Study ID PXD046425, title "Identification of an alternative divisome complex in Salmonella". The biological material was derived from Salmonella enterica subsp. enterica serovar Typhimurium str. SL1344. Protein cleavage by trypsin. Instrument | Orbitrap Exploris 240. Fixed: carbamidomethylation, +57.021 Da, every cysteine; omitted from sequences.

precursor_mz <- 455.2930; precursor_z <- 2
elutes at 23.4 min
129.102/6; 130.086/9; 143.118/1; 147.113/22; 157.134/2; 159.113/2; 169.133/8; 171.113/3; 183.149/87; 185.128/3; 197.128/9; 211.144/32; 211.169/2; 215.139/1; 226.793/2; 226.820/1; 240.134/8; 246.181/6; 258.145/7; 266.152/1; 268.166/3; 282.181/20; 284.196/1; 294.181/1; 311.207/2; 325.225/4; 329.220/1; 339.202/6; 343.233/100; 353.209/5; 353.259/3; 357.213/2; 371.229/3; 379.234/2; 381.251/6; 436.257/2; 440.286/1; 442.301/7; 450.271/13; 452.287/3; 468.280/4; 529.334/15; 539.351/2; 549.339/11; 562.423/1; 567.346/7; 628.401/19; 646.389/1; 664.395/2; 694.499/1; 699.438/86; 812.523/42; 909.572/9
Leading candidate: PLAVSVPVK
How sure: 99%
Molecular formula: C43H76N10O11 | Theoretical neutral mass: 908.5695 Da | Precursor mass error: +2.1 ppm | Share of listed intensity explained: 93% | Backbone bonds with an ion: 8 of 8 | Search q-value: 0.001
Explained peaks: 147.113 (y1 +K), 246.181 (y2 +V), 343.233 (y3 +P), 442.301 (y4 +V), 529.334 (y5 +S), 628.401 (y6 +V), 699.438 (y7 +A), 812.523 (y8 +L), 211.144 (b2 +PL), 282.181 (b3 +A), 381.251 (b4 +V), 468.280 (b5 +S), 567.346 (b6 +V), 664.395 (b7 +P), 129.102 (y1-H2O), 130.086 (y1-NH3), 325.225 (y3-H2O), 450.271 (b5-H2O), 549.339 (b6-H2O), 646.389 (b7-H2O), 183.149 (a2), 440.286 (a5), 539.351 (a6), 909.572 (p), 143.118 (internal AV-CO), 157.134 (internal LA-CO), 169.133 (internal VP-CO), 171.113 (internal AV), 185.128 (internal LA), 197.128 (internal VP), 240.134 (internal AVS-H2O), 258.145 (internal AVS), 284.196 (internal LAV), 357.213 (internal AVSV), 371.229 (internal LAVS)